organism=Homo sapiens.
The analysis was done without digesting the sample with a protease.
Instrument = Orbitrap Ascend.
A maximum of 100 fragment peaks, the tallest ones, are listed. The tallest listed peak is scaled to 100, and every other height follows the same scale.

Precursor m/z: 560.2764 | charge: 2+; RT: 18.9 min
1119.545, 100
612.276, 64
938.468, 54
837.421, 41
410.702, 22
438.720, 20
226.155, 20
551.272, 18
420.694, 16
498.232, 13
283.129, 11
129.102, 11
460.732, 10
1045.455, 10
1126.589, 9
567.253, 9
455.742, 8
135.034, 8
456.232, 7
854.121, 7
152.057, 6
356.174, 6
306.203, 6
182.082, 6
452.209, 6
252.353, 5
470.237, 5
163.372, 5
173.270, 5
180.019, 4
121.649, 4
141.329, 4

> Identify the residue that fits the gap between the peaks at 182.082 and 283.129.
The residue matching the gap of 101.047 is threonine (T), residue mass 101.048.

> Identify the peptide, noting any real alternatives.
REPDNPKTY
Match probability: 99%

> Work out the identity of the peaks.
182.082 y1+, 226.155 PK internal, 283.129 y2+, 410.702 b7-NH3++, 460.732 b8-H2O++, 470.237 a4+, 498.232 b4+, 551.272 p-H2O++, 612.276 b5+, 837.421 b7+, 938.468 b8+, 1119.545 p+